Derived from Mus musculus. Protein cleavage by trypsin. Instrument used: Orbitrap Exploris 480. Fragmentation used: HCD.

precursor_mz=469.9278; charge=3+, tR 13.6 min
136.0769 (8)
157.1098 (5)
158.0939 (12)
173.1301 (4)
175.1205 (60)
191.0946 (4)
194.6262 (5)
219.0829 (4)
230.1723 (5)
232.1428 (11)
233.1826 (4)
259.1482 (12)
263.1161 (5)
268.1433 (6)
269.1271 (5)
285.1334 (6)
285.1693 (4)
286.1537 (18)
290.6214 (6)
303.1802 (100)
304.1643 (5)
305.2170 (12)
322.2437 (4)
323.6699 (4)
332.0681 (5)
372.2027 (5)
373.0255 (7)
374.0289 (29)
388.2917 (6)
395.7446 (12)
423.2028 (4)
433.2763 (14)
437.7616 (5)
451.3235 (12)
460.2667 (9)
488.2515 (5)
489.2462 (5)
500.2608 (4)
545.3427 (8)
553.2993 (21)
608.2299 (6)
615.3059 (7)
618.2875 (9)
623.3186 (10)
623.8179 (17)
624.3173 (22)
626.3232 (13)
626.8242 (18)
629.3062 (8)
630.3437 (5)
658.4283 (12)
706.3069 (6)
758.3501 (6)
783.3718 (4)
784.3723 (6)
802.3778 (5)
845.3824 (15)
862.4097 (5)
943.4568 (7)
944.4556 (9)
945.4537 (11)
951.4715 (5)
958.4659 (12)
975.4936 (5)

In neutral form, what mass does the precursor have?
1406.762 Da, from (m/z − 1.00728) × 3.

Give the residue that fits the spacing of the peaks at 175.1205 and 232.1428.
A gap of 57.0223 fits glycine (G), residue mass 57.0215.

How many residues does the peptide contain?
9 residues.

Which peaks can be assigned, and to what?
- 157.1098: y1-H2O
- 158.0939: y1-NH3
- 175.1205: y1
- 194.6262: y3²⁺
- 232.1428: y2
- 259.1482: y4²⁺
- 305.2170: cleaved tag
- 323.6699: y5²⁺
- 433.2763: b1
- 488.2515: y8²⁺
- 500.2608: y4-NH3
- 629.3062: y5-NH3
- 758.3501: y6-NH3
- 845.3824: y7-NH3
- 862.4097: y7
- 958.4659: y8-NH3
- 975.4936: y8

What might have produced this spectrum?
  [TMTpro]-QLSEEERGR (confidence 99%)

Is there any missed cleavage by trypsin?
1; cleavage was missed after R7.

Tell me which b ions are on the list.
b1.

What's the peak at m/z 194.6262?
Ion y3²⁺ is the peak at m/z 194.6262: the last 3 residues (RGR), charge 2+.

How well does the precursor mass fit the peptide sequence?
Error +12.6 ppm vs. calculated m/z 469.9219.